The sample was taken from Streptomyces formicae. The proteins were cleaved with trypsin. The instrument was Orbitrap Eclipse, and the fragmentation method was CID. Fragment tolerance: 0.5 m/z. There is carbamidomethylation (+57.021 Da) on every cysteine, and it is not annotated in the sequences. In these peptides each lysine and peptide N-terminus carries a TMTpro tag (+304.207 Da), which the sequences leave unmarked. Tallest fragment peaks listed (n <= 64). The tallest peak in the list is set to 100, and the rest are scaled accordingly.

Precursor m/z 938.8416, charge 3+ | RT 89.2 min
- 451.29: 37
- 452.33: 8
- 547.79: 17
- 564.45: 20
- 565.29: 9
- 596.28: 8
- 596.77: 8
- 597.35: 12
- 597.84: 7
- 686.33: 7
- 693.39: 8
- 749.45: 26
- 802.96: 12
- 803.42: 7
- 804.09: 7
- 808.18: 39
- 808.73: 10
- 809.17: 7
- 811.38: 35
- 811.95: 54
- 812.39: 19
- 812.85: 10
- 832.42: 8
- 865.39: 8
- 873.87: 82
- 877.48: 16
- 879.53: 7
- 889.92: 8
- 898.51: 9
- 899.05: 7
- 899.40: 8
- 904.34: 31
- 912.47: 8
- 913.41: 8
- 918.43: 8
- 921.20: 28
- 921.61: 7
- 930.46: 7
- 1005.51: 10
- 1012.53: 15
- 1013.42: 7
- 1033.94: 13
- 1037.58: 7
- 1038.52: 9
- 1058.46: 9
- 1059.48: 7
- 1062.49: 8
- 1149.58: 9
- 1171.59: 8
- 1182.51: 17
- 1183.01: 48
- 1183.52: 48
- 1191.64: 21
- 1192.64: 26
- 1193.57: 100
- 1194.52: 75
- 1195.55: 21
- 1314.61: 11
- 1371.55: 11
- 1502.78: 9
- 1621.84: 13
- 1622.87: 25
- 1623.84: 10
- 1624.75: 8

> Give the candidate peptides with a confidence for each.
M(ox)AGLADSAGVPFSVWQQGQLK (prob. 99%)

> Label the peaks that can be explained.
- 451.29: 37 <y1+>
- 452.33: 8 <y1+ M+1>
- 547.79: 17 <b9++>
- 564.45: 20 <y2+>
- 565.29: 9 <y2+ M+1>
- 596.28: 8 <y7++>
- 596.77: 8 <?>
- 597.35: 12 <b10++>
- 597.84: 7 <?>
- 686.33: 7 <?>
- 693.39: 8 <b4+>
- 749.45: 26 <y4+>
- 802.96: 12 <?>
- 803.42: 7 <?>
- 804.09: 7 <?>
- 808.18: 39 <?>
- 808.73: 10 <?>
- 809.17: 7 <?>
- 811.38: 35 <?>
- 811.95: 54 <y11++>
- 812.39: 19 <?>
- 812.85: 10 <?>
- 832.42: 8 <?>
- 865.39: 8 <?>
- 873.87: 82 <?>
- 877.48: 16 <y5+>
- 879.53: 7 <b6+>
- 889.92: 8 <y13++>
- 898.51: 9 <?>
- 899.05: 7 <?>
- 899.40: 8 <?>
- 904.34: 31 <?>
- 912.47: 8 <?>
- 913.41: 8 <?>
- 918.43: 8 <?>
- 921.20: 28 <?>
- 921.61: 7 <?>
- 930.46: 7 <?>
- 1005.51: 10 <y6+>
- 1012.53: 15 <?>
- 1013.42: 7 <?>
- 1033.94: 13 <b17++>
- 1037.58: 7 <b8+>
- 1038.52: 9 <?>
- 1058.46: 9 <?>
- 1059.48: 7 <?>
- 1062.49: 8 <b18++>
- 1149.58: 9 <?>
- 1171.59: 8 <?>
- 1182.51: 17 <?>
- 1183.01: 48 <b20++>
- 1183.52: 48 <?>
- 1191.64: 21 <y7+>
- 1192.64: 26 <?>
- 1193.57: 100 <b10+>
- 1194.52: 75 <b10+ M+1>
- 1195.55: 21 <?>
- 1314.61: 11 <?>
- 1371.55: 11 <?>
- 1502.78: 9 <?>
- 1621.84: 13 <y11+>
- 1622.87: 25 <?>
- 1623.84: 10 <?>
- 1624.75: 8 <?>